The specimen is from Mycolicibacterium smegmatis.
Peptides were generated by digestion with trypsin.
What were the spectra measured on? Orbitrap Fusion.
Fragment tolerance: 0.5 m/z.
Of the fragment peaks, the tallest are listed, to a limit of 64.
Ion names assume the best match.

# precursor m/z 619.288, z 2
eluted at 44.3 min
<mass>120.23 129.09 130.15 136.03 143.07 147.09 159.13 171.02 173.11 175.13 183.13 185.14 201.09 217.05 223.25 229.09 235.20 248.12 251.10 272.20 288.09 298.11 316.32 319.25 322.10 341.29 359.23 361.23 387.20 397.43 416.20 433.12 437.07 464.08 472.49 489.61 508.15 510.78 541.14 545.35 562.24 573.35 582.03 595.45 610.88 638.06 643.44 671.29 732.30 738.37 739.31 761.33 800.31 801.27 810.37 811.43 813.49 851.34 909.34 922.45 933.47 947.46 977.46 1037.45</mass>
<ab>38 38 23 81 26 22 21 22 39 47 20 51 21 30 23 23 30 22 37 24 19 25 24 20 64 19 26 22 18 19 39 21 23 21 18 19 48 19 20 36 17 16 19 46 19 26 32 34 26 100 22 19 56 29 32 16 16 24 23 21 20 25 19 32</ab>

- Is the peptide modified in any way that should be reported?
  Modifications to report: none.

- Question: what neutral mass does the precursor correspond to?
  1236.561 Da, obtained as 2 × (m/z − 1.00728).

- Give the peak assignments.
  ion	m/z
immonium F	120.23
a2	173.11
y1	175.13
b2-H2O	183.13
b2	201.09
a3	288.09
b3-H2O	298.11
b3	316.32
y2	322.10
y5^2	341.29
a4	359.23
b4	387.20
y3	437.07
y6	738.37
y6 M+1	739.31
y7	851.34
y8	922.45
y9	1037.45

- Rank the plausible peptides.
  VTDAIGEDDFR (secure)

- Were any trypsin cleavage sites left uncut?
  None.

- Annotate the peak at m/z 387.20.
  The peak at m/z 387.20 is b4: the first 4 residues (VTDA), charge 1+.